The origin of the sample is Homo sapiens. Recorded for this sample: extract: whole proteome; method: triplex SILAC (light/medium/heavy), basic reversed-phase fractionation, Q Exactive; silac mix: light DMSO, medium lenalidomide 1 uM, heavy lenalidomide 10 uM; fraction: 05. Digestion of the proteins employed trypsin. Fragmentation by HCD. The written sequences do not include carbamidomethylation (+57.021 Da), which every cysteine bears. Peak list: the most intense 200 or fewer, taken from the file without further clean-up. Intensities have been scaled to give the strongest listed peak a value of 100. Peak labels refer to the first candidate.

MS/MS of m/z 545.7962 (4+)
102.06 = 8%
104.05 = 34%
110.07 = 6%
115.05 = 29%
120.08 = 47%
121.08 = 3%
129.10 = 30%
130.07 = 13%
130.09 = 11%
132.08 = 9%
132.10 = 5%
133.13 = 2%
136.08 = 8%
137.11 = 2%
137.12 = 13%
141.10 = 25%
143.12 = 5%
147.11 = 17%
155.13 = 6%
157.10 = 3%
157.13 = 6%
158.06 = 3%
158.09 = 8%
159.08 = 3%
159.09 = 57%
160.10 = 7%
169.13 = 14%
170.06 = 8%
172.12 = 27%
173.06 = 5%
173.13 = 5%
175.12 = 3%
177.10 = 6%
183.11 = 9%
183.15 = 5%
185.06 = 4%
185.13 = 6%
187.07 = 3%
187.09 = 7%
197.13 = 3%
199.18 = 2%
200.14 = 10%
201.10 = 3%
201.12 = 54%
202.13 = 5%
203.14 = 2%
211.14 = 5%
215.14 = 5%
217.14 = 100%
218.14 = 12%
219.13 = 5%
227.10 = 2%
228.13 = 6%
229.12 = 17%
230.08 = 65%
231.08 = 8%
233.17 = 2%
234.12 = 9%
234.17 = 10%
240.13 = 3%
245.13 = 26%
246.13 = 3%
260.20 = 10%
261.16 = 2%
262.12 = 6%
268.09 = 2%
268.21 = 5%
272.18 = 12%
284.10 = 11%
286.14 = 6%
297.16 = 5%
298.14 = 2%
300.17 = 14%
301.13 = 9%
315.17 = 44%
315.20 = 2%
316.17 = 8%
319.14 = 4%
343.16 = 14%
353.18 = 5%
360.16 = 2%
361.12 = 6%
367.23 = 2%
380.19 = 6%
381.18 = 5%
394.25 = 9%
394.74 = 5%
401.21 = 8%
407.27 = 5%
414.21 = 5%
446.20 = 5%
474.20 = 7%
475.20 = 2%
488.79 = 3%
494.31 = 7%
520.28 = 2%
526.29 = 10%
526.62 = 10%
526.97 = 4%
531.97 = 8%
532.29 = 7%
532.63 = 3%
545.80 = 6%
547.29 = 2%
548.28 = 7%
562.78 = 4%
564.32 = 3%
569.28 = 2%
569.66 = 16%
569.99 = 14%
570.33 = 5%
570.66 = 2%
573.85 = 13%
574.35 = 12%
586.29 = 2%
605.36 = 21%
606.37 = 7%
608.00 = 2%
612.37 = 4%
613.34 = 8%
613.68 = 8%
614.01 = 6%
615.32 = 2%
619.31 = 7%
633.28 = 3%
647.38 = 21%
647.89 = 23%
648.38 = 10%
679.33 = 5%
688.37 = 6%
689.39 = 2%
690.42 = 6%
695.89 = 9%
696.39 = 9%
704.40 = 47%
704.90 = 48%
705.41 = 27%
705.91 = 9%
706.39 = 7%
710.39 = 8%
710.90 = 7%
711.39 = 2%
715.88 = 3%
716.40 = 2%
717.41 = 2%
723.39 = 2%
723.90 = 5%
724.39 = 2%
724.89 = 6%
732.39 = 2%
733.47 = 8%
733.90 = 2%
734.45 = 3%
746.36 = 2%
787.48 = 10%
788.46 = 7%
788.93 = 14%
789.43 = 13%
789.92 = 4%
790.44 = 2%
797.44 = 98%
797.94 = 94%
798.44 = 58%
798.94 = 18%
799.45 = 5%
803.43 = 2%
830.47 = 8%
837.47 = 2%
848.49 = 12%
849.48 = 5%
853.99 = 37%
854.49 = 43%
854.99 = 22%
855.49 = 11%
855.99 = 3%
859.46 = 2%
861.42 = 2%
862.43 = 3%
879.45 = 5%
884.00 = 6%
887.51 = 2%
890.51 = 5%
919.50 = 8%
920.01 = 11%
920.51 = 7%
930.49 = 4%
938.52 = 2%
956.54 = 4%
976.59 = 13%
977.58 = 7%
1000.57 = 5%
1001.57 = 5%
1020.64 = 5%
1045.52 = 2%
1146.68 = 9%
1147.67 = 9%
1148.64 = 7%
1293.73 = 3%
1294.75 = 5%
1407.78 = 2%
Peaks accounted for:
- IM-CO internal, 217.14
- y13++, 797.44
- y13++ isotope, 797.94
- b3+, 230.08
- y13++ 2nd isotope, 798.44
- imm. W, 159.09
- DI-CO internal, 201.12
- y12++ isotope, 704.90
- y12++, 704.40
- imm. F, 120.08
- a4+, 315.17
- y14++ isotope, 854.49
- y14++, 853.99
- imm. M, 104.05
- y1-H2O+, 129.10
- b2+, 115.05
- y12++ 2nd isotope, 705.41
- IM internal, 245.13
- y11++ isotope, 647.89
- y14++ 2nd isotope, 854.99
- y5+, 605.36
- y11++, 647.38
- y13++ 3rd isotope, 798.94
- DI internal, 229.12
- y1+, 147.11
- y14+++, 569.66
- y14+++ isotope, 569.99
- LW internal, 300.17
- b4+, 343.16
- y13-NH3++, 788.93
- y13-NH3++ isotope, 789.43
- y8+, 976.59
- y10++, 573.85
- IM-CO internal isotope, 218.14
- y7+, 848.49
- LW-CO internal, 272.18
- y10++ isotope, 574.35
- y14++ 3rd isotope, 855.49
- y15++ isotope, 920.01
- y1-NH3+, 130.09
- y2+, 260.20
- y12-NH3++, 695.89
- y12++ 3rd isotope, 705.91
- WN internal, 301.13
- NF-CO internal, 234.12
- y10+, 1146.68
- y15++, 919.50
- y15+++, 613.34
- y15+++ isotope, 613.68
- a4+ isotope, 316.17
- y13+++, 531.97
- b3+ isotope, 231.08
- y7-H2O+, 830.47
- imm. W isotope, 160.10
- b5+, 474.20
- y15++ 2nd isotope, 920.51
- y5+ isotope, 606.37
- precursor++++, 545.80
- GDI internal, 286.14
- y15+++ 2nd isotope, 614.01
- NF internal, 262.12
- a5+, 446.20
- GD internal, 173.06
- y14+++ 2nd isotope, 570.33
- y3+, 407.27
- DI-CO internal isotope, 202.13
- LWN internal, 414.21
- NFG internal, 319.14
- IM internal isotope, 246.13
- imm. F isotope, 121.08
- y8++, 488.79
- FI internal, 261.16
- DIM internal, 360.16
- FI-CO internal, 233.17
- y14+++ 3rd isotope, 570.66
- b6-H2O+, 569.28
- y6++, 367.23
- b5+ isotope, 475.20
Call: GGDIMLWNFGIKDKPTFIK, probability 0.99
Calculated monoisotopic mass: 2179.1500 Da; Matched intensity: 69%; Backbone bonds with an ion: 15 of 18; Species: Homo sapiens; Precursor neutral mass: 2179.156 Da; Order not shown by the fragments: G10-I11, P15-T16